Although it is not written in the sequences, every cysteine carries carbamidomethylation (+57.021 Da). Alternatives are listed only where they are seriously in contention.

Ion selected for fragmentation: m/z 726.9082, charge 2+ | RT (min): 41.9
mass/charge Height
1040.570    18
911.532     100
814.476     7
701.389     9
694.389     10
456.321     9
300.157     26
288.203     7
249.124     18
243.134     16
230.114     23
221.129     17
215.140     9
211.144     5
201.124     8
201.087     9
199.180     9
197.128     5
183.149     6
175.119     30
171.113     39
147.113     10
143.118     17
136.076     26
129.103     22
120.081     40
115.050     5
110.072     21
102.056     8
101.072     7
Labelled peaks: y1 175.119; y2 288.203; y5 701.389; y6 814.476; y7 911.532; y8 1040.570; b2 171.113; b3 300.157; a2 143.118; internal PL-CO 183.149; internal AE 201.087; internal PL 211.144; internal EL-CO 215.140; internal EL 243.134; imm(Q) 101.072; imm(E) 102.056
Best match: VAELEPLK[Formyl]EQLR
Estimated probability: 85%
Could also be: none
Modified residues: formylation on K8; Theoretical neutral mass: 1451.7984 Da; Mass error: +2.4 ppm; Matched intensity: 58%; Bond coverage: 8 of 11; Protein: Calcium-binding and coiled-coil domain-containing protein 1 (CALCOCO1, Q9P1Z2); Location: 335-346; Species: Homo sapiens; Precursor neutral mass: 1451.802 Da

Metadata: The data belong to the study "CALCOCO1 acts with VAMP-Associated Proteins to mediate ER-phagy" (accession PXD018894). The sample was taken from Homo sapiens. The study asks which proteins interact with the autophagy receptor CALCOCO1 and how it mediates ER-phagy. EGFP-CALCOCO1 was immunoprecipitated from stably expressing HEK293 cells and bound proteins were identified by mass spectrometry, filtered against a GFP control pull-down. Sample conditions: strain: Flp-In T-REx HEK293; material: cell lysate; genotype: stable expression of EGFP-CALCOCO1; treatment: bait: EGFP-CALCOCO1; extract: GFP immunoprecipitate. The proteins underwent trypsin digestion. The spectra come from Q Exactive, and fragmentation was by HCD.